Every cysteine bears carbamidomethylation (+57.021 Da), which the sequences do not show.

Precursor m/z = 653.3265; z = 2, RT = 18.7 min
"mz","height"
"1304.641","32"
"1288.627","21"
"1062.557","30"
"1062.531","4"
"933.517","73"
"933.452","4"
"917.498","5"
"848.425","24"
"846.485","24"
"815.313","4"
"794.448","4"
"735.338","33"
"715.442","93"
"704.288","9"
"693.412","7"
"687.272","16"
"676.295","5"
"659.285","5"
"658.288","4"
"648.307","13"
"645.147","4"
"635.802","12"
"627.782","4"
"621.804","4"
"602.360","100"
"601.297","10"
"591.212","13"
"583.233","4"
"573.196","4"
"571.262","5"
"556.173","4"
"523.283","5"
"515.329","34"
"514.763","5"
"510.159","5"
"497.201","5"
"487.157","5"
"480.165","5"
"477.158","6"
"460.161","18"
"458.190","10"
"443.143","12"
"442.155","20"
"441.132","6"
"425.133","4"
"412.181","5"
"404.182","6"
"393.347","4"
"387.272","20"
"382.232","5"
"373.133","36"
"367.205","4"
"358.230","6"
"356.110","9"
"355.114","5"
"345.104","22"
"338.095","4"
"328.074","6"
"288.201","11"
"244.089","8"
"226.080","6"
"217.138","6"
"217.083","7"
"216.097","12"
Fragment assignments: 288.201 is y(2), 387.272 is y(3), 515.329 is y(4), 602.360 is y(5), 715.442 is y(6), 358.230 is y(6)(2+), 846.485 is y(7), 933.517 is y(8), 1062.557 is y(9), 244.089 is b(2), 373.133 is b(3), 460.161 is b(4), 591.212 is b(5), 704.288 is b(6), 226.080 is b(2)-18, 356.110 is b(3)-17, 442.155 is b(4)-18, 443.143 is b(4)-17, 573.196 is b(5)-18, 687.272 is b(6)-17, 216.097 is a(2), 676.295 is a(6)
Call: NEESMLSQVLR
How sure: 99%
PTMs: none
Elemental formula: C53H92N16O20S
Calculated monoisotopic mass: 1304.6395 Da
Mass error: -0.8 ppm
Matched intensity: 62%
Source protein: ISWI chromatin-remodeling complex ATPase ISW1 (ISW1, P38144)
Organism: Saccharomyces cerevisiae
Precursor neutral mass: 1304.638 Da

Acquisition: The sample originates from Saccharomyces cerevisiae. Conditions of this sample: strain: BY4741; material: isolated vacuoles; genotype: vps35 deletion; time: stationary phase. Digestion was done with trypsin. Instrument for these spectra: timsTOF Pro.